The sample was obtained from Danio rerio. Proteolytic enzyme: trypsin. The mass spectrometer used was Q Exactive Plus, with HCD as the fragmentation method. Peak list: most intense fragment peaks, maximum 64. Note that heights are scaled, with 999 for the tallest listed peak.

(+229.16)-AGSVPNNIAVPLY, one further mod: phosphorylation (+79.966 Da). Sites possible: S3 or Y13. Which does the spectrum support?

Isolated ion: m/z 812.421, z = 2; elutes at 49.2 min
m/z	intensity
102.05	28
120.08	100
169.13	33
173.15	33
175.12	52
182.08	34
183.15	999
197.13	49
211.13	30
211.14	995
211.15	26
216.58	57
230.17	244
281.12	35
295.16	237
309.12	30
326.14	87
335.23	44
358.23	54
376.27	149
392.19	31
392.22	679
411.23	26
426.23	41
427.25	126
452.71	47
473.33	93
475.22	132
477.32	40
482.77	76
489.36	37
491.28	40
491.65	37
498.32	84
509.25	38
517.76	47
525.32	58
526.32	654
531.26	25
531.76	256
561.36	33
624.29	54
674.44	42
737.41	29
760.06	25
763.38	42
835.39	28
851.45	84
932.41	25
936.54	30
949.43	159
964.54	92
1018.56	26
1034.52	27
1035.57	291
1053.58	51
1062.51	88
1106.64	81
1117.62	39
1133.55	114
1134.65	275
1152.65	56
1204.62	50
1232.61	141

Checked against y2 at 295.16, y3 at 392.22 and b7 at 949.43: S3 fits, no fit for Y13. The modification is assigned to S3: (+229.16)-AGS(+79.97)VPNNIAVPLY.

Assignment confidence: firm, 99%
Identified fragments: internal VP-CO (169.13) | y1 (182.08) | internal PL-CO (183.15) | internal VP (197.13) | internal PL (211.14) | intact tag (230.17) | y2 (295.16) | internal PNN (326.14) | b2 (358.23) | y3 (392.22) | b3-H3PO4 (427.25) | y4 (491.28) | b4-H3PO4 (526.32) | b4 (624.29) | b6-H3PO4 (737.41) | b6 (835.39) | b7-H3PO4 (851.45) | b7-NH3 (932.41) | b7 (949.43) | b8-H3PO4 (964.54) | a8 (1034.52) | b9-H3PO4 (1035.57) | b8 (1062.51) | b9 (1133.55) | b10-H3PO4 (1134.65) | a10 (1204.62) | b10 (1232.61)